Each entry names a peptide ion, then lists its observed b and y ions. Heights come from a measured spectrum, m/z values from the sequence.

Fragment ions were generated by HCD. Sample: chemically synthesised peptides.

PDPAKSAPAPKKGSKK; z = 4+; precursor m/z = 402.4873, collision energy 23
147.113 | 8 <y1>
213.087 | 32 <b2>
255.140 | 4 <b5++>
274.182 | 6 <y5++>
298.656 | 1 <b6++>
310.140 | 2 <b3>
314.203 | 12 <y9+++>
334.174 | 12 <b7++>
337.882 | 2 <y10+++>
354.198 | 2 <b11+++>
366.893 | 3 <y11+++>
381.177 | 10 <b4>
382.701 | 2 <b8++>
386.756 | 5 <y7++>
396.896 | 4 <b12+++>
418.219 | 2 <b9++>
419.261 | 8 <y4>
422.274 | 2 <y8++>
433.270 | 2 <y13+++>
465.621 | 100 <y14+++>
470.801 | 48 <y9++>
487.612 | 11 <b15+++>
503.963 | 21 <y15+++>
506.319 | 6 <y10++>
509.272 | 7 <b5>
530.793 | 3 <b11++>
547.356 | 4 <y5>
549.835 | 22 <y11++>
613.883 | 3 <y12++>
649.401 | 2 <y13++>
667.341 | 1 <b7>
772.504 | 2 <y7>

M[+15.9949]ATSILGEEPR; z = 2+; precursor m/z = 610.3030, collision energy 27
219.080 | 86 <b2>
272.172 | 34 <y2>
320.127 | 28 <b3>
401.214 | 15 <y3>
407.159 | 9 <b4>
501.267 | 2 <y9++>
520.244 | 10 <b5>
530.257 | 9 <y4>
587.278 | 100 <y5>
633.328 | 6 <b6>
700.362 | 93 <y6>
813.446 | 23 <y7>
819.392 | 1 <b8>
900.479 | 55 <y8>
948.434 | 1 <b9>
1001.526 | 53 <y9>
1072.563 | 7 <y10>

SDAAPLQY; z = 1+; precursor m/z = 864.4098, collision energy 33
182.081 | 10 <y1>
274.103 | 74 <b3>
310.140 | 81 <y2>
345.140 | 44 <b4>
442.193 | 40 <b5>
520.277 | 100 <y4>
555.277 | 14 <b6>
591.314 | 11 <y5>
683.336 | 16 <b7>

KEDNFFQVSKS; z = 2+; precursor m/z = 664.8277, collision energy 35
106.050 | 15 <y1>
234.145 | 100 <y2>
258.145 | 23 <b2>
321.177 | 92 <y3>
373.172 | 38 <b3>
391.179 | 8 <b6++>
420.245 | 38 <y4>
487.215 | 23 <b4>
548.304 | 15 <y5>
634.283 | 69 <b5>
695.372 | 23 <y6>
781.352 | 54 <b6>
842.441 | 15 <y7>
909.410 | 62 <b7>
1008.479 | 38 <b8>
1071.510 | 23 <y9>
1095.510 | 15 <b9>
1200.553 | 15 <y10>

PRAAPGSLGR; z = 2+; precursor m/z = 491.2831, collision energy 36
175.119 | 54 <y1>
254.161 | 35 <b2>
396.235 | 7 <b4>
442.757 | 11 <y9++>
586.331 | 54 <y6>
637.342 | 33 <b7>
657.368 | 32 <y7>
728.405 | 100 <y8>
750.426 | 11 <b8>
807.447 | 24 <b9>

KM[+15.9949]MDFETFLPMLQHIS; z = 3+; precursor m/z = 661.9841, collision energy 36
106.050 | 10 <y1>
110.071 | 32 <Imm-H>
219.134 | 13 <y2>
299.171 | 3 <y5++>
356.193 | 54 <y3>
399.662 | 2 <b6++>
407.178 | 3 <b3>
413.218 | 99 <y7++>
450.186 | 11 <b7++>
469.760 | 8 <y8++>
484.251 | 14 <y4>
522.205 | 9 <b4>
523.720 | 2 <b8++>
597.336 | 28 <y5>
658.339 | 2 <y11++>
669.273 | 11 <b5>
728.376 | 18 <y6>
798.316 | 21 <b6>
825.429 | 100 <y7>
899.364 | 42 <b7>
938.513 | 5 <y8>
1046.432 | 47 <b8>
1159.516 | 10 <b9>

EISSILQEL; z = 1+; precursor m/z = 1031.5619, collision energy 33
132.102 | 26 <y1>
243.134 | 100 <b2>
261.145 | 9 <y2>
330.166 | 24 <b3>
389.203 | 24 <y3>
417.198 | 61 <b4>
502.287 | 46 <y4>
530.282 | 46 <b5>
615.371 | 7 <y5>
643.366 | 11 <b6>
771.425 | 4 <b7>
900.467 | 2 <b8>